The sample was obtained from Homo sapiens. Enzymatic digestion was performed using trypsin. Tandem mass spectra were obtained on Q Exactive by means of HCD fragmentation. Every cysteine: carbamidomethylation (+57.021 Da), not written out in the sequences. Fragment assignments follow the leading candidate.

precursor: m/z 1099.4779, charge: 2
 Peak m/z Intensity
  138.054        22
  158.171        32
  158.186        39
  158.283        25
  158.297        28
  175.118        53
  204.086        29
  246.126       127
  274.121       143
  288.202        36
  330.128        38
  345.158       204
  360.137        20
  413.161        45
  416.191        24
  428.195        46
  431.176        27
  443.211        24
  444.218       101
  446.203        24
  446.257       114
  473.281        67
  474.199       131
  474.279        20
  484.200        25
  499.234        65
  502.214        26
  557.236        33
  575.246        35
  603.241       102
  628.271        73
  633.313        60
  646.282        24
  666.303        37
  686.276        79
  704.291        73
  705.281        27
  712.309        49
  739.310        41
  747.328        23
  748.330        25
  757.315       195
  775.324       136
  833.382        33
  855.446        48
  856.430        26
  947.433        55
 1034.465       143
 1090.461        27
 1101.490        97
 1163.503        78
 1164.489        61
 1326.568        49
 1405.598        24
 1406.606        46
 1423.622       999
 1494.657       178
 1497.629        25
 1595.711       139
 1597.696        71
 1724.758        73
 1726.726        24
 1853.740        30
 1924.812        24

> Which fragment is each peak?
175.118 → y1+
246.126 → a2+
274.121 → b2+
288.202 → y2+
330.128 → int AEE
345.158 → b3+
360.137 → int EET
431.176 → int AEET
443.211 → int LAEE
446.203 → a4+
473.281 → y4+
474.199 → b4+
575.246 → a5+
603.241 → b5+
633.313 → y5+
686.276 → b6-H2O+
704.291 → b6+
712.309 → y12++
747.328 → a7+
757.315 → b7-H2O+
775.324 → b7+
833.382 → y7+
947.433 → y8+
1034.465 → y9+
1090.461 → p-H2O++
1163.503 → y10+
1164.489 → b10+
1326.568 → y11+
1405.598 → y12-H2O+
1406.606 → y12-NH3+
1423.622 → y12+
1494.657 → y13+
1595.711 → y14+
1724.758 → y15+
1924.812 → y17+

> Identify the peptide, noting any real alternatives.
CLAEETAPYESNEACGQLR
Assignment confidence: confident

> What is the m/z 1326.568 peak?
The annotation at m/z 1326.568 is y11+, which stands for the last 11 residues (YESNEACGQLR), charge 1+.

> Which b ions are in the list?
b2, b3, b4, b5, b6, b7 and b10.

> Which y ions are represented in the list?
y1, y2, y4, y5, y7, y8, y9, y10, y11, y12, y13, y14, y15 and y17.

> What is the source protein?
IgGFc-binding protein (FCGBP, Q9Y6R7), residues 5036 to 5054.